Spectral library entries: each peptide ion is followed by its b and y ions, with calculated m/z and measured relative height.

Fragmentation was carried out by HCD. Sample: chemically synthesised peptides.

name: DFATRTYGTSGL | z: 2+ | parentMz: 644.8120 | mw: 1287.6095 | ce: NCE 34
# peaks
132.102|0.776 y(1)
189.123|1.000 y(2)
263.103|0.643 b(2)
276.155|0.401 y(3)
334.140|0.144 b(3)
377.203|0.050 y(4)
434.225|0.054 y(5)
435.187|0.041 b(4)
456.714|0.016 b(8)(2+)
591.289|0.184 b(5)
597.288|0.030 y(6)
692.336|0.152 b(6)
854.437|0.164 y(8)
855.400|0.269 b(7)
912.421|0.278 b(8)
955.484|0.376 y(9)
1013.469|0.273 b(9)
1026.521|0.616 y(10)
1100.501|0.213 b(10)
1157.522|0.268 b(11)

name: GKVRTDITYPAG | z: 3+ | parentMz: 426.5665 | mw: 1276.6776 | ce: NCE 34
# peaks
147.076|0.340 y(2)
186.124|0.132 b(2)
244.129|0.511 y(3)
329.188|0.431 b(6)(2+)
385.730|0.289 b(7)(2+)
436.253|0.884 b(8)(2+)
441.293|0.070 b(4)
517.785|0.787 b(9)(2+)
542.341|0.034 b(5)
566.311|0.020 b(10)(2+)
657.368|0.613 b(6)
770.452|0.467 b(7)
871.500|1.000 b(8)
1034.563|0.130 b(9)

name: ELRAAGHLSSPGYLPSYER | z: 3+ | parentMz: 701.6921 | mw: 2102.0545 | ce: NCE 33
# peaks
175.119|0.131 y(1)
243.134|0.021 b(2)
326.158|0.065 y(5)(2+)
368.198|0.933 b(7)(2+)
424.741|0.331 b(8)(2+)
468.257|0.291 b(9)(2+)
511.773|0.147 b(10)(2+)
541.269|0.156 y(9)(2+)
554.257|0.071 y(4)
560.299|0.020 b(11)(2+)
588.810|0.139 b(12)(2+)
598.331|0.258 b(6)
651.310|1.000 y(5)
670.341|0.118 b(13)(2+)
726.883|0.054 b(14)(2+)
735.390|0.655 b(7)
764.394|0.227 y(6)
848.474|0.095 b(8)
927.457|0.171 y(7)
935.506|0.087 b(9)
984.479|0.346 y(8)
1022.538|0.134 b(10)
1081.531|0.821 y(9)
1168.563|0.247 y(10)
1255.595|0.317 y(11)
1368.679|0.025 y(12)

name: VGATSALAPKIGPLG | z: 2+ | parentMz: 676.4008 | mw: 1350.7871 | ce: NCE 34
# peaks
157.097|0.323 b(2)
189.123|0.017 y(2)
228.134|0.254 b(3)
286.176|0.176 y(3)
329.182|0.114 b(4)
341.218|0.027 y(7)(2+)
343.198|0.203 y(4)
376.737|0.005 y(8)(2+)
456.282|0.142 y(5)
487.251|0.068 b(6)
584.377|0.096 y(6)
600.335|0.030 b(7)
671.372|0.025 b(8)
681.429|1.000 y(7)
752.466|0.415 y(8)
865.551|0.197 y(9)
936.588|0.114 y(10)
1009.604|0.010 b(11)
1023.620|0.121 y(11)
1066.625|0.010 b(12)
1124.667|0.029 y(12)
1195.704|0.004 y(13)
1252.726|0.012 y(14)

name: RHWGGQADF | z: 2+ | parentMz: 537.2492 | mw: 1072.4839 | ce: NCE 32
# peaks
166.086|0.651 y(1)
269.138|0.022 b(4)(2+)
281.113|0.406 y(2)
294.167|0.435 b(2)
297.648|0.061 b(5)(2+)
352.150|0.041 y(3)
361.678|1.000 b(6)(2+)
397.196|0.344 b(7)(2+)
454.710|0.934 b(8)(2+)
480.247|0.366 b(3)
537.268|0.340 b(4)
594.290|0.273 b(5)
722.348|0.503 b(6)
780.331|0.030 y(7)
793.385|0.370 b(7)
908.412|0.593 b(8)

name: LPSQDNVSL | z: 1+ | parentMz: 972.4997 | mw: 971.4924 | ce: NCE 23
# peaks
211.144|0.023 b(2)
298.176|0.006 b(3)
426.235|0.091 b(4)
541.262|0.173 b(5)
655.305|0.172 b(6)
675.331|0.045 y(6)
754.373|1.000 b(7)
762.363|0.074 y(7)
841.405|0.284 b(8)
859.416|0.191 y(8)

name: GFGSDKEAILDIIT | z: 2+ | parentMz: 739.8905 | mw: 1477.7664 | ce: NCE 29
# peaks
120.066|0.018 y(1)
205.097|0.090 b(2)
233.150|0.302 y(2)
262.119|0.025 b(3)
346.234|0.015 y(3)
349.151|0.014 b(4)
396.680|0.016 b(8)(2+)
453.222|0.087 b(9)(2+)
461.261|0.006 y(4)
464.178|0.016 b(5)
509.764|0.082 b(10)(2+)
567.277|0.661 b(11)(2+)
574.345|0.008 y(5)
592.273|0.029 b(6)
623.819|0.073 b(12)(2+)
680.361|0.006 b(13)(2+)
721.315|0.049 b(7)
792.352|0.168 b(8)
905.436|0.346 b(9)
1018.520|0.139 b(10)
1133.547|1.000 b(11)
1246.631|0.489 b(12)
1359.715|0.004 b(13)

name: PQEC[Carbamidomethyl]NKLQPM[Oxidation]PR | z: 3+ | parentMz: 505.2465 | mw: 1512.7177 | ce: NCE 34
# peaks
175.119|0.129 y(1)
226.119|0.424 b(2)
258.634|0.057 y(4)(2+)
272.172|0.117 y(2)
355.161|0.130 b(3)
419.207|0.039 y(3)
435.711|0.095 b(7)(2+)
499.740|0.083 b(8)(2+)
515.192|0.065 b(4)
516.260|1.000 y(4)
629.235|0.098 b(5)
644.318|0.427 y(5)
644.810|0.223 y(10)(2+)
708.840|0.174 y(11)(2+)
885.497|0.041 y(7)

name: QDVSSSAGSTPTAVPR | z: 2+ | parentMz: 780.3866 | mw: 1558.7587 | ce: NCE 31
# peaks
175.119|0.256 y(1)
244.093|0.813 b(2)
272.172|0.755 y(2)
343.161|0.414 b(3)
371.240|0.112 y(3)
430.193|0.116 b(4)
442.277|0.088 y(4)
640.378|0.673 y(6)
732.316|0.231 b(8)
741.425|0.241 y(7)
828.457|0.208 y(8)
885.479|1.000 y(9)
956.516|0.578 y(10)
1043.548|0.709 y(11)
1130.580|0.568 y(12)
1217.612|0.915 y(13)
1316.680|0.188 y(14)

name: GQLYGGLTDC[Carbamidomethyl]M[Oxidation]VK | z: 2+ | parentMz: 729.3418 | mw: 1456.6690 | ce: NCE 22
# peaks
147.113|0.056 y(1)
186.087|0.634 b(2)
246.181|0.020 y(2)
299.171|0.712 b(3)
393.217|0.024 y(3)
462.235|0.211 b(4)
498.728|0.013 y(9)(2+)
519.256|0.084 b(5)
553.247|0.091 y(4)
576.278|0.047 b(6)
580.260|0.204 y(10)(2+)
636.802|0.571 y(11)(2+)
668.274|0.149 y(5)
689.362|0.119 b(7)
700.831|0.028 y(12)(2+)
769.322|0.400 y(6)
790.409|0.048 b(8)
882.406|0.108 y(7)
905.436|0.030 b(9)
939.427|0.290 y(8)
996.449|1.000 y(9)
1065.467|0.004 b(10)
1159.512|0.773 y(10)
1212.502|0.009 b(11)
1272.596|0.234 y(11)
1311.571|0.044 b(12)

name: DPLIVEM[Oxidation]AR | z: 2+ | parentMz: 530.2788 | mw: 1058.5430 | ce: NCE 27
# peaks
175.119|0.014 y(1)
213.087|0.196 b(2)
246.156|0.017 y(2)
311.155|0.009 y(5)(2+)
326.171|0.743 b(3)
367.697|0.008 y(6)(2+)
393.191|0.047 y(3)
424.239|0.017 y(7)(2+)
439.255|0.212 b(4)
472.765|0.106 y(8)(2+)
522.234|0.241 y(4)
538.324|0.048 b(5)
621.302|1.000 y(5)
667.366|0.008 b(6)
734.387|0.516 y(6)
814.401|0.004 b(7)
847.471|0.146 y(7)
885.439|0.002 b(8)
944.523|0.001 y(8)

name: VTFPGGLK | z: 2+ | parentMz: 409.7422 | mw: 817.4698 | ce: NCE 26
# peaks
147.113|0.016 y(1)
201.123|0.328 b(2)
236.150|0.034 y(5)(2+)
260.197|0.012 y(2)
309.684|0.128 y(6)(2+)
317.218|0.019 y(3)
360.208|0.016 y(7)(2+)
374.240|0.053 y(4)
471.293|0.684 y(5)
618.361|1.000 y(6)
719.409|0.635 y(7)

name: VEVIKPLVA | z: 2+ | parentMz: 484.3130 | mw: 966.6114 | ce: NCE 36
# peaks
189.123|0.139 y(2)
229.118|1.000 b(2)
302.207|0.024 y(3)
328.187|0.196 b(3)
333.713|0.003 b(6)(2+)
370.257|0.004 y(7)(2+)
390.255|0.002 b(7)(2+)
399.260|0.561 y(4)
441.271|0.031 b(4)
527.355|0.214 y(5)
569.366|0.009 b(5)
640.439|0.054 y(6)
666.419|0.023 b(6)
739.508|0.052 y(7)
779.503|0.054 b(7)
868.550|0.020 y(8)
878.571|0.003 b(8)

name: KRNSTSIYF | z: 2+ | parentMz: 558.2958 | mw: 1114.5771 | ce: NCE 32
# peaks
166.086|0.355 y(1)
329.150|0.590 y(2)
337.683|0.103 b(6)(2+)
394.225|0.246 b(7)(2+)
475.756|0.101 b(8)(2+)
674.358|0.202 b(6)
787.442|1.000 b(7)
950.505|0.180 b(8)